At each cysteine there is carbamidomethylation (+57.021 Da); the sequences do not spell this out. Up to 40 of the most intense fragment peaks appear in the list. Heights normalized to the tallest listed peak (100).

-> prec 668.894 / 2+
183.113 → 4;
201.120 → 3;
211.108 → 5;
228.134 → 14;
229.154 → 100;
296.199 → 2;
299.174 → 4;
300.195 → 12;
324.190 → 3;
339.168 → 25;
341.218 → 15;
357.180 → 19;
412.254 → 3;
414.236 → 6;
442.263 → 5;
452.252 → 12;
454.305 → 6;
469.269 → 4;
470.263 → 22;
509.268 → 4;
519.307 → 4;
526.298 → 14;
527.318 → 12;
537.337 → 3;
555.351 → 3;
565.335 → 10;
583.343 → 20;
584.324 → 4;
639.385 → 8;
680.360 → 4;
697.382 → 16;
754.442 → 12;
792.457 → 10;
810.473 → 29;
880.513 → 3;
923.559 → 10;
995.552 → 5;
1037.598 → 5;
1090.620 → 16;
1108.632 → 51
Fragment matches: 201.120 (a2); 211.108 (b2-H2O); 228.134 (internal VQ); 229.154 (y2); 299.174 (internal INA); 300.195 (y3); 339.168 (b3-H2O); 341.218 (internal VQL); 357.180 (b3); 412.254 (internal IINA); 414.236 (y4); 442.263 (a4); 452.252 (b4-H2O); 454.305 (internal VQLI); 470.263 (b4); 527.318 (y5); 555.351 (a5); 565.335 (b5-H2O); 583.343 (b5); 680.360 (b6-NH3); 697.382 (b6); 754.442 (y7); 792.457 (b7-H2O); 810.473 (b7); 923.559 (b8); 1037.598 (b9); 1090.620 (b10-H2O); 1108.632 (b10)
Matches:
#1 EVQLINIINAPL (prob. 99%)
PTMs: none
Calculated mass: 1335.7762 Da
Matched intensity: 89%
Observed mass: 1335.773 Da
Cleavage: one end was not made by the enzyme

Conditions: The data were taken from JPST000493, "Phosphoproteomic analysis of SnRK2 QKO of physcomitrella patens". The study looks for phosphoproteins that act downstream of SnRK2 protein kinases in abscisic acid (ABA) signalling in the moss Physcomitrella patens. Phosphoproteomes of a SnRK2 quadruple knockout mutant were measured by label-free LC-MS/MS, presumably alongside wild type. The sample: organism: Physcomitrella patens. Protease for the digest: trypsin. Instrument of acquisition: TripleTOF 5600.